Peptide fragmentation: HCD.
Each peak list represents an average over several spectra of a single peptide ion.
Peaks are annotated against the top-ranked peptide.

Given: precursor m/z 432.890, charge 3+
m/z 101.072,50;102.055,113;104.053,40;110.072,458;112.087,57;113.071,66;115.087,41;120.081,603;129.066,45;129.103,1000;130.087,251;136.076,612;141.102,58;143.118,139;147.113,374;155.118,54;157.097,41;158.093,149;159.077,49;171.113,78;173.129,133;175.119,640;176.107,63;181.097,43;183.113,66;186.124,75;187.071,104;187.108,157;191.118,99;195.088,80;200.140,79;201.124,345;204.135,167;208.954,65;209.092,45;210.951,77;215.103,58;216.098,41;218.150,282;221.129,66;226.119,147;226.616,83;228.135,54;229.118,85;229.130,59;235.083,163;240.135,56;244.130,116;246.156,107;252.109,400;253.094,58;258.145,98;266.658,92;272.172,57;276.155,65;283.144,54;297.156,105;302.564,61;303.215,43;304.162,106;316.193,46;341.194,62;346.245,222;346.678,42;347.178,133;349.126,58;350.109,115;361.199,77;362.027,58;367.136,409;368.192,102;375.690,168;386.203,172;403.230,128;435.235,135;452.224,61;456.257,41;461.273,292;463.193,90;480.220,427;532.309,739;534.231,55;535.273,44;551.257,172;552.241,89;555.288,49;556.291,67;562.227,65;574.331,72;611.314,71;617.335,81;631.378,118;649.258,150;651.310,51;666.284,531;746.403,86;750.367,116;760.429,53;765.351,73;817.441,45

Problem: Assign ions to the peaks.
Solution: 147.113 -> y1 +K, 218.150 -> y2 +A, 346.245 -> y3 +K, 461.273 -> y4 +D, 532.309 -> y5 +A, 266.658 -> y5²⁺, 631.378 -> y6 +V, 316.193 -> y6²⁺, 746.403 -> y7 +D, 817.441 -> y8 +A, 252.109 -> b2 +NH, 367.136 -> b3 +D, 480.220 -> b4 +I, 551.257 -> b5 +A, 666.284 -> b6 +D, 765.351 -> b7 +V, 129.103 -> y1-H2O, 130.087 -> y1-NH3, 200.140 -> y2-H2O, 201.124 -> y2-NH3, 258.145 -> y5-NH3²⁺, 235.083 -> b2-NH3, 349.126 -> b3-H2O, 350.109 -> b3-NH3, 463.193 -> b4-NH3, 534.231 -> b5-NH3, 649.258 -> b6-NH3, 452.224 -> a4, 143.118 -> internal VA-CO, 159.077 -> internal AD-CO, 171.113 -> internal VA, 187.071 -> internal AD, 187.108 -> internal DV-CO, 215.103 -> internal DV, 229.118 -> internal DI, 244.130 -> internal DK, 253.094 -> internal HD, 386.203 -> internal ADKA, 110.072 -> H immonium

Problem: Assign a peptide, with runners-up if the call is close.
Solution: NHDIADVADKAK
Probability correct: 99%

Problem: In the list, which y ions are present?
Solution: y1, y2, y3, y4, y5, y6, y7 and y8.

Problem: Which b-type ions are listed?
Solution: b2, b3, b4, b5, b6 and b7.

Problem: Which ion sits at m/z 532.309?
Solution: m/z 532.309: y5, the last 5 residues (ADKAK), charge 1+.